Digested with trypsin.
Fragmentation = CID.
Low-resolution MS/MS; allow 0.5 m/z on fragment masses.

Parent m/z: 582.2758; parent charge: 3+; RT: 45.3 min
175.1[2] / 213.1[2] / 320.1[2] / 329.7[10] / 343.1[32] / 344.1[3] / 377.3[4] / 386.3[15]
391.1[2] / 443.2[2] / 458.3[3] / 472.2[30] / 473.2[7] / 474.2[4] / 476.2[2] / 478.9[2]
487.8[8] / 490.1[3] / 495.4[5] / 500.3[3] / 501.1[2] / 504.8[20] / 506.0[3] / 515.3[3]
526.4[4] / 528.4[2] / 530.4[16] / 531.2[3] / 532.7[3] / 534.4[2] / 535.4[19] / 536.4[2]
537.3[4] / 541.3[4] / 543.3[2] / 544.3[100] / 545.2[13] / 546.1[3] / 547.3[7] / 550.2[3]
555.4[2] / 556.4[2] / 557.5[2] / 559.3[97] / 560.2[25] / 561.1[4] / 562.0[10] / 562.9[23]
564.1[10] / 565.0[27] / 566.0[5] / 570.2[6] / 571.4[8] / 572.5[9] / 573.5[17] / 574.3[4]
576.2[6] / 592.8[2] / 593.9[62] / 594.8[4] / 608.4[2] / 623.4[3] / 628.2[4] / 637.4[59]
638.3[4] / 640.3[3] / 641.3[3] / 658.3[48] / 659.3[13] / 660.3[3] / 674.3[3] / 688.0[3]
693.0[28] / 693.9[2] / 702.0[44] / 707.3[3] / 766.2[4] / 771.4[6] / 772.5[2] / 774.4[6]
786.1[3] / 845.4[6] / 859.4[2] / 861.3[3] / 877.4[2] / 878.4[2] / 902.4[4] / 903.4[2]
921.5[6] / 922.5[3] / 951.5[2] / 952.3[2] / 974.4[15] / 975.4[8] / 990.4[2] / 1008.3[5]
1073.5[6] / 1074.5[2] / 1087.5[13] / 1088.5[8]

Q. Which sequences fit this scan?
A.
1) SDGHEDYGLLVSEPAR, probability 99%

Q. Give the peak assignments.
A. y3 343.1; y4 472.2; y5 559.3; y6 658.3; y6++ 329.7; y7 771.4; y7++ 386.3; b8 861.3; b9 974.4; b9++ 487.8; b10 1087.5; b10++ 544.3; b11++ 593.9; b12++ 637.4; b13++ 702.0; y5-H2O 541.3; y6-H2O 640.3; b10-H2O++ 535.4; b13-H2O++ 693.0; y4 iso1 473.2; y5 iso1 560.2; y6 iso1 659.3; y7 iso1 772.5; b9 iso1 975.4; b10 iso1 1088.5

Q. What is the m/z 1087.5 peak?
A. For m/z 1087.5, the assignment is b10: the first 10 residues (SDGHEDYGLL), charge 1+.

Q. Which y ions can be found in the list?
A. y3, y4, y5, y6 and y7.

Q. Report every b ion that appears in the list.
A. b8, b9, b10, b11, b12 and b13.

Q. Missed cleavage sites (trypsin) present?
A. No site was missed.